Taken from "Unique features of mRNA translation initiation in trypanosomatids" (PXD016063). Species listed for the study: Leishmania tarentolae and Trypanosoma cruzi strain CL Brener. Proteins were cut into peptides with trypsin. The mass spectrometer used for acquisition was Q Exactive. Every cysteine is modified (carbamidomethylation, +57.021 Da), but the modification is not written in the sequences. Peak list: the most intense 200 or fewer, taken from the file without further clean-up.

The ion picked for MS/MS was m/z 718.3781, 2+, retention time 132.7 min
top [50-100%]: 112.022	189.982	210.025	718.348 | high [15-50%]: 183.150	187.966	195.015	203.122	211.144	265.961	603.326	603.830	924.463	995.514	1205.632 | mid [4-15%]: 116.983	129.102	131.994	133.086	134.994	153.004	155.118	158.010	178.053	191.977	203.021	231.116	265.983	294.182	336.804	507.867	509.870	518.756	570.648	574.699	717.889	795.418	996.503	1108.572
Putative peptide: VMPLAESLATEFK (99%)
Elemental formula: C65H106N14O20S
Calculated mass: 1434.7429 Da
Matched intensity: 25%
Observed mass: 1434.742 Da
Ion assignments:
mz,ion
129.102,y1-18
203.122,a2
231.116,b2
294.182,y2
603.326,y11^2
603.830,y11^2 M+1
795.418,y7
924.463,y8
995.514,y9
1108.572,y10
1205.632,y11